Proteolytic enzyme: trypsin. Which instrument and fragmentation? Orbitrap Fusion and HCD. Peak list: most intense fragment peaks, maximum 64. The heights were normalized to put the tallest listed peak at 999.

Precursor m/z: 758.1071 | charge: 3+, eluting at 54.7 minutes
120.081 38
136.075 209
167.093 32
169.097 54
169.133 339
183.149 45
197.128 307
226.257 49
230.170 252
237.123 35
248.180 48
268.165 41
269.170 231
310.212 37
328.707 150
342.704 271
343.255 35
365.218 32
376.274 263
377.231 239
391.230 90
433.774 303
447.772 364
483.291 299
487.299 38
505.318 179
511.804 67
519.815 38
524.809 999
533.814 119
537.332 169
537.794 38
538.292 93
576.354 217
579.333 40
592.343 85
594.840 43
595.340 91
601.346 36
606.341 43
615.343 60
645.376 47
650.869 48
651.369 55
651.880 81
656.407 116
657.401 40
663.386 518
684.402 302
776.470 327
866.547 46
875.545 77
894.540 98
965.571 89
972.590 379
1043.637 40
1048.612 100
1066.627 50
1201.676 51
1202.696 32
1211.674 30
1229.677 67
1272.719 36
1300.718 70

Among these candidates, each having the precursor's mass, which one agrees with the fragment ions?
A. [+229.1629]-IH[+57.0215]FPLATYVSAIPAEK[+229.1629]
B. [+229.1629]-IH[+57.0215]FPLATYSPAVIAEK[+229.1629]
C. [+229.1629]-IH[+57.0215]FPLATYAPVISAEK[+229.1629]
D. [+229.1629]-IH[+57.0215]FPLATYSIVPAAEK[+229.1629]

Option C. Matched fragment ions of the b and y series: 18 for A, 18 for B, 24 for C and 18 for D.

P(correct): 90%
Annotation:
- y1, 376.274
- y2, 505.318
- y3, 576.354
- y4, 663.386
- y5, 776.470
- y6, 875.545
- y7, 972.590
- y8, 1043.637
- y14+++, 579.333
- b1, 343.255
- b2, 537.332
- b2++, 269.170
- b3, 684.402
- b3++, 342.704
- b4++, 391.230
- b5, 894.540
- b5++, 447.772
- b6, 965.571
- b6++, 483.291
- b7, 1066.627
- b7++, 533.814
- b8, 1229.677
- b8++, 615.343
- b9, 1300.718
- b9++, 650.869
- y4-H2O, 645.376
- y9-H2O++, 594.840
- y9-NH3++, 595.340
- b7-H2O, 1048.612
- b7-H2O++, 524.809
- b8-H2O, 1211.674
- b8-H2O++, 606.341
- a3, 656.407
- a5, 866.547
- a9, 1272.719
- int. AP, 169.097
- int. PV-CO, 169.133
- int. PV, 197.128
- int. APV, 268.165
- int. PVI, 310.212
- imm(F), 120.081
- imm(Y), 136.075
- whole tag, 230.170
- b9++ iso1, 651.369